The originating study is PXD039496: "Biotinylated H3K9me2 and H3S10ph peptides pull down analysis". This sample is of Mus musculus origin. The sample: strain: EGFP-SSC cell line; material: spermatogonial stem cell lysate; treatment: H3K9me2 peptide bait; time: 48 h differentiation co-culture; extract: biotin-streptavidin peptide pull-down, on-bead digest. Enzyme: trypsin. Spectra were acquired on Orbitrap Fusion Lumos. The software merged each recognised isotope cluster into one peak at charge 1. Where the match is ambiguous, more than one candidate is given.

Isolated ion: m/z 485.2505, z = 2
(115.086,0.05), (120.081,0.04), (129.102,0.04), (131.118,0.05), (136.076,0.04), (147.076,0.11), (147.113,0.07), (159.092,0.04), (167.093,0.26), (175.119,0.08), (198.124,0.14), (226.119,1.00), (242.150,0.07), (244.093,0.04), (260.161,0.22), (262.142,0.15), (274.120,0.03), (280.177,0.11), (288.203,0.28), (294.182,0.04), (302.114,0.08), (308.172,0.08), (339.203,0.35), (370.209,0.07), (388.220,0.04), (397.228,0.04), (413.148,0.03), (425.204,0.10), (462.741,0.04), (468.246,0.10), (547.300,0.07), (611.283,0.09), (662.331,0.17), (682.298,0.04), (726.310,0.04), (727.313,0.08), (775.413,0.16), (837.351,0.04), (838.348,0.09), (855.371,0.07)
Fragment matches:
175.119 y1
288.203 y2
662.331 y5
775.413 y6
308.172 b2
682.298 b5
167.093 a1
280.177 a2
Likeliest peptide: H[Carbamidomethyl]LMQDLR, 50%; or [Carbamidomethyl]-HLMQDLR, 40%
The site of the modification is ambiguous.
Species: Mus musculus | Precursor neutral mass: 968.486 Da